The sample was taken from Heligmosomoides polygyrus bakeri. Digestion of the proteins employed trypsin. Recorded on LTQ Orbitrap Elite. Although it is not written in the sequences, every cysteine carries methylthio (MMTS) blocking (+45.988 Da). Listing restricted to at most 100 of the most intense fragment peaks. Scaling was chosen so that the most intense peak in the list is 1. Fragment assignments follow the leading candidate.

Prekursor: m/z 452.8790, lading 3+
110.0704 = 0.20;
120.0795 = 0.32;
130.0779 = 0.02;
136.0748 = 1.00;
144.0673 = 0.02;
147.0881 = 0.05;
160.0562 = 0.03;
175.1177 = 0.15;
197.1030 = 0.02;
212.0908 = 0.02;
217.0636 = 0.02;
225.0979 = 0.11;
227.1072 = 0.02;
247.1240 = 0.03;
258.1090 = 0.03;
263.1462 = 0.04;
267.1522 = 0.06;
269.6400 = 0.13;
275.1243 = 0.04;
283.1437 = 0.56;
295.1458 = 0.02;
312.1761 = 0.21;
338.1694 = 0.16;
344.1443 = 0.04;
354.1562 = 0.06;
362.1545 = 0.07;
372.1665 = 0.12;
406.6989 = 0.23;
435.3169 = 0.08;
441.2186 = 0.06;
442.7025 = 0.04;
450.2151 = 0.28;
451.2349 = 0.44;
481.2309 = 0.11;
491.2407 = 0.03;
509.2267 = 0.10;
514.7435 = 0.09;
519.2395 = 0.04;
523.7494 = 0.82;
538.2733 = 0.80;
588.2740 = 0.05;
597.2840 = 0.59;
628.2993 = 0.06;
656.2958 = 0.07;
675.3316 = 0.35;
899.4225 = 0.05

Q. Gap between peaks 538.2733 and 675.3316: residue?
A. That is a gap of 137.0583, so it matches histidine (H) (residue mass 137.0589).

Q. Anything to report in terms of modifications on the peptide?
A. No modification to report.

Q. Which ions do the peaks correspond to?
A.
175.1177,y1
312.1761,y2
441.2186,y3
538.2733,y4
269.6400,y4(2+)
675.3316,y5
338.1694,y5(2+)
406.6989,y6(2+)
899.4225,y7
450.2151,y7(2+)
523.7494,y8(2+)
597.2840,y9(2+)
514.7435,y8-H2O(2+)
588.2740,y9-H2O(2+)
283.1437,a2
197.1030,internal SH-CO
225.0979,internal SH
275.1243,internal HH
295.1458,internal FF
344.1443,internal SHH-H2O
354.1562,internal FSH-H2O
362.1545,internal SHH
372.1665,internal FSH
509.2267,internal FSHH
110.0704,imm H
120.0795,imm F
136.0748,imm Y

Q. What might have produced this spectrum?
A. YFFSHHPEHR
Confidence: 0.99